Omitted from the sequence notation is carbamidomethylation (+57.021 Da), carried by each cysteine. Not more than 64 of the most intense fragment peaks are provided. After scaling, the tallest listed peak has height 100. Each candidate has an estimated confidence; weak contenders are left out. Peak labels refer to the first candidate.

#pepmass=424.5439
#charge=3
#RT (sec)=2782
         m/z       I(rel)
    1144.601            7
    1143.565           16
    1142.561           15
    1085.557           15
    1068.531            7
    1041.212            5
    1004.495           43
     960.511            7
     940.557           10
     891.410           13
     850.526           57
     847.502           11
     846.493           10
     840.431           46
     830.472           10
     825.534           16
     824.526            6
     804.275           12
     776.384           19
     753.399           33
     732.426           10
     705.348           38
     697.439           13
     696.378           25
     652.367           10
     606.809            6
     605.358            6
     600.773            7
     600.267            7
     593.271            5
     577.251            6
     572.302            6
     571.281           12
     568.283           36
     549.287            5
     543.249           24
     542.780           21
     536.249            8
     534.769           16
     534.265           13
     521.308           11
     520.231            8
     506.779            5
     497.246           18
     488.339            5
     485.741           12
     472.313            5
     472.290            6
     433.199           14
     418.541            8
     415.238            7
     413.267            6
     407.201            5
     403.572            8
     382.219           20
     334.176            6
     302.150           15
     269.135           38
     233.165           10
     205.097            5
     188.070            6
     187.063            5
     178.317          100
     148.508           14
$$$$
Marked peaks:
- c9, 840.431
- z9, 1004.495
- c3, 269.135
- z6, 705.348
- c6, 568.283
- c8, 753.399
- c7, 696.378
- c11++, 542.780
- c4, 382.219
- z7, 776.384
- c5, 497.246
- b11++ 13C, 534.769
- z10+H 13C, 1143.565
- z10+H, 1142.561
- y2, 302.150
- z3, 433.199
- b11++, 534.265
- z8, 891.410
- z10++, 571.281
- b10++, 485.741
- parent-H2O+++, 418.541
- y4, 536.249
- z4, 520.231
- z5, 577.251
- y5, 593.271
- y1, 205.097
Hits:
1. GGHLDAKGSFPW 99%
Modifications: none | Formula: C59H82N16O16 | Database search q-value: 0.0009 | Precursor neutral mass: 1270.610 Da | Order taken from the database: none

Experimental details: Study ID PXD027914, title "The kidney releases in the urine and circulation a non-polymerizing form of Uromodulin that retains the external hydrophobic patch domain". The material is from Homo sapiens. The sample: method: Orbitrap Fusion Lumos, chymotrypsin digest, EThcD. The protein sample was treated with chymotrypsin for digestion. The experiment used EThcD for fragmentation.